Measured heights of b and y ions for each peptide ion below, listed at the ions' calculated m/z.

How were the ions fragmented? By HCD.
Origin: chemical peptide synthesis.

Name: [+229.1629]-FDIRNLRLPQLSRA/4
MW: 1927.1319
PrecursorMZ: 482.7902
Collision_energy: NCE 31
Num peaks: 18
333.188 312 y3+
336.195 250 y6++
381.229 250 b4++
382.231 375 b7+++
438.250 312 b5++
441.937 999 y11+++
446.272 562 y4+
470.788 125 y8++
494.793 250 b6++
494.963 125 b10+++
527.330 312 y9++
532.658 62 b11+++
561.668 125 b12+++
574.331 250 y5+
584.352 375 y10++
605.350 624 b3+
671.383 375 y6+
784.468 125 y7+

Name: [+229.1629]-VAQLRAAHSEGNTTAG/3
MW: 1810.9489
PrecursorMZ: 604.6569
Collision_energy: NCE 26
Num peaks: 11
147.076 384 y2+
248.124 461 y3+
349.172 154 y4+
470.301 154 b7++
538.830 846 b8++
582.346 307 b9++
646.867 615 b10++
675.378 230 b11++
732.399 999 b12++
782.923 846 b13++
833.447 384 b14++

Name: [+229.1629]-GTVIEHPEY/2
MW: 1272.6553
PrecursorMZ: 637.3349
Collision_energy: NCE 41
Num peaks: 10
182.081 50 y1+
287.192 40 b1+
311.124 30 y2+
388.239 300 b2+
408.177 150 y3+
433.750 80 b6++
487.308 809 b3+
600.392 709 b4+
729.434 999 b5+
866.493 70 b6+

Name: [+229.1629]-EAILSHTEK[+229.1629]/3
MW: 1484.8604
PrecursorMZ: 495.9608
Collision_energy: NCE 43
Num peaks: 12
359.213 340 b1+
372.216 50 y4++
376.276 639 y1+
415.732 30 y5++
430.250 999 b2+
505.318 410 y2+
543.334 969 b3+
555.803 20 b8++
606.366 609 y3+
656.418 470 b4+
743.450 340 b5+
830.457 60 y5+

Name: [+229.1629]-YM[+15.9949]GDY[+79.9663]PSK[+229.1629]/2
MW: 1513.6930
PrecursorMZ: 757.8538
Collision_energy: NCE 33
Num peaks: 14
376.276 440 y1+
393.234 779 b1+
463.308 70 y2+
540.269 300 b2+
560.361 619 y3+
561.741 50 y7++
597.290 90 b3+
712.317 919 b4+
803.390 999 y4+
918.417 90 y5+
955.347 120 b5+
975.439 370 y6+
1122.474 140 y7+
1139.432 40 b7+

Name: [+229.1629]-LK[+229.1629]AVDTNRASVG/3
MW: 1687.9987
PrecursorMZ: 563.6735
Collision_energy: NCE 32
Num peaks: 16
175.108 60 y2+
343.254 80 b1+
350.760 150 b2++
386.278 170 b3++
435.812 250 b4++
489.278 10 y5+
493.326 999 b5++
543.850 90 b6++
600.871 90 b7++
603.321 20 y6+
673.883 140 y11++
704.369 330 y7+
757.956 70 b10++
819.396 100 y8+
918.464 40 y9+
989.501 60 y10+

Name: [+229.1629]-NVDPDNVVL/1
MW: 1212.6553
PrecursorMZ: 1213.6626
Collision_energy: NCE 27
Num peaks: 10
344.213 50 b1+
443.282 120 b2+
558.308 999 b3+
655.361 10 b4+
656.361 30 y6+
770.388 320 b5+
771.388 10 y7+
884.431 130 b6+
983.500 390 b7+
1082.568 350 b8+

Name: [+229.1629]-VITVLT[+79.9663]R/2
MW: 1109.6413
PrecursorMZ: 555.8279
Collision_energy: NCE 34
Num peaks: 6
175.119 789 y1+
329.239 999 b1+
442.323 629 b2+
543.370 649 b3+
642.439 879 b4+
755.523 360 b5+

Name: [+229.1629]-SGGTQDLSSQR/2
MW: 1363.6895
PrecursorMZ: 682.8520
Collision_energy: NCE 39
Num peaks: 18
175.119 440 y1+
303.178 50 y2+
317.202 190 b1+
374.224 60 b2+
390.210 80 y3+
431.245 60 b3+
477.242 80 y4+
532.293 130 b4+
590.326 969 y5+
660.351 170 b5+
705.353 70 y6+
775.378 999 b6+
833.411 40 y7+
888.462 210 b7+
975.494 120 b8+
991.480 40 y9+
1048.502 100 y10+
1062.526 40 b9+

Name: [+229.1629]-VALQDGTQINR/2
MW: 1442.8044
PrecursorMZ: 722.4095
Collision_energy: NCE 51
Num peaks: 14
175.119 539 y1+
289.162 100 y2+
329.239 829 b1+
400.276 999 b2+
402.246 60 y3+
513.360 440 b3+
530.305 30 y4+
631.352 10 y5+
641.418 100 b4+
688.374 180 y6+
756.445 130 b5+
803.401 10 y7+
813.467 60 b6+
914.514 10 b7+

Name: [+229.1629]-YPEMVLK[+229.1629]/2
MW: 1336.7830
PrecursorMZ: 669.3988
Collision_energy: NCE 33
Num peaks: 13
376.276 270 y1+
393.234 999 b1+
473.286 50 y6++
489.360 190 y2+
490.286 20 b2+
588.428 90 y3+
619.329 100 b3+
719.469 120 y4+
750.369 60 b4+
848.511 30 y5+
849.438 70 b5+
945.564 719 y6+
962.522 50 b6+

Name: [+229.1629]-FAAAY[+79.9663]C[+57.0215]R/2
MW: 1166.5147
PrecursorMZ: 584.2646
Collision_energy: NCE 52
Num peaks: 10
175.119 899 y1+
335.150 170 y2+
377.239 679 b1+
448.276 999 b2+
519.313 979 b3+
578.179 50 y3+
590.350 290 b4+
649.216 40 y4+
720.253 40 y5+
791.291 40 y6+

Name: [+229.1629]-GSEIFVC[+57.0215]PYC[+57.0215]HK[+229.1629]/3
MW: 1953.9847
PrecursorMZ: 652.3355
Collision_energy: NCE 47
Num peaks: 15
257.171 130 y2++
287.192 50 b1+
337.186 50 y3++
374.224 100 b2+
376.276 490 y1+
418.718 20 y4++
503.266 999 b3+
513.335 240 y2+
616.350 679 b4+
673.365 100 y3+
763.419 340 b5+
836.429 30 y4+
862.487 60 b6+
933.481 30 y5+
1022.518 10 b7+